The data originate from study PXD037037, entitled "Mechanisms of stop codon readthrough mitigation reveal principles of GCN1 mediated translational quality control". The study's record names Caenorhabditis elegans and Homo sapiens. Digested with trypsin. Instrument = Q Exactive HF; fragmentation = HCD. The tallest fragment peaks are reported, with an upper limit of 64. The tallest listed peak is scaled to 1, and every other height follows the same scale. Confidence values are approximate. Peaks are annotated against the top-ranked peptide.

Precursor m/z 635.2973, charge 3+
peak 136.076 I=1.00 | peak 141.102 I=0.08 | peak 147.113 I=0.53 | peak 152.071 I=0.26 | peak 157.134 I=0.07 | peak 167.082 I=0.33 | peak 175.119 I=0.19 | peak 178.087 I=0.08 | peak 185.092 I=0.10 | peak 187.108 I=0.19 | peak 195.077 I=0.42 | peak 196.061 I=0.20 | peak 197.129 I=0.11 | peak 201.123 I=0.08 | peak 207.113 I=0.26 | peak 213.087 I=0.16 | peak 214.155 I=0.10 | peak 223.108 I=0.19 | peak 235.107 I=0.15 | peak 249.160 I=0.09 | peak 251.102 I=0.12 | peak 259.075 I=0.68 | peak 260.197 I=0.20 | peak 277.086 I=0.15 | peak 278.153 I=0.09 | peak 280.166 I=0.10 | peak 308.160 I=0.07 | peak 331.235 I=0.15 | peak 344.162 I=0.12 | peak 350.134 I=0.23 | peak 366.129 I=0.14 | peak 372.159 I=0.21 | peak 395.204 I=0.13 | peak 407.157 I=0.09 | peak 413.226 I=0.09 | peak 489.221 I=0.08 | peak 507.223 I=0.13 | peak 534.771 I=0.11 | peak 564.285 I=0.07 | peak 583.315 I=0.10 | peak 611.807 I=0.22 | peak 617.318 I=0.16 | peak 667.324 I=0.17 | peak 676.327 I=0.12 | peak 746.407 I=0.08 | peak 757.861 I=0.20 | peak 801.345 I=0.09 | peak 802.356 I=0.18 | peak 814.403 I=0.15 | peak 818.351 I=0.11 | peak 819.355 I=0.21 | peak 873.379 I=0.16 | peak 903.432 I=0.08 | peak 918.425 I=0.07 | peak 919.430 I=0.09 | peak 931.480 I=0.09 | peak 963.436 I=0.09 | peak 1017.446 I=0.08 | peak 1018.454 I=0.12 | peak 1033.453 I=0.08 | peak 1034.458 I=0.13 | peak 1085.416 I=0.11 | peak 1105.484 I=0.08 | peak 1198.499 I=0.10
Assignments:
147.11: y1 +K
260.20: y2 +I
331.24: y3 +A
931.48: y9
534.77: y10²⁺ +H
611.81: y12²⁺ +GP
676.33: y13²⁺ +E
757.86: y14²⁺ +Y
814.40: y15²⁺ +L
277.09: b2 +EM(+15.99)
667.32: y13-H2O²⁺
213.09: b2-CH4SO
259.08: b2-H2O
372.16: b3-H2O
350.13: internal YEG
136.08: Imm-Y
Peptide call: EM(+15.99)LYEGPHDDEAAVAIK
How sure: 99%
Next best: nothing close
Elemental formula: C82H126N20O30S; Calculated monoisotopic mass: 1902.8669 Da; Precursor mass error: +1.6 ppm; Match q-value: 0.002; From protein: Elongation factor 2 (eef-2, P29691); Position in protein: 364-380; Protein's organism: Caenorhabditis elegans; Measured neutral mass: 1902.870 Da; Residues the ladder does not order: E1-M2, G6-P7, D9-V14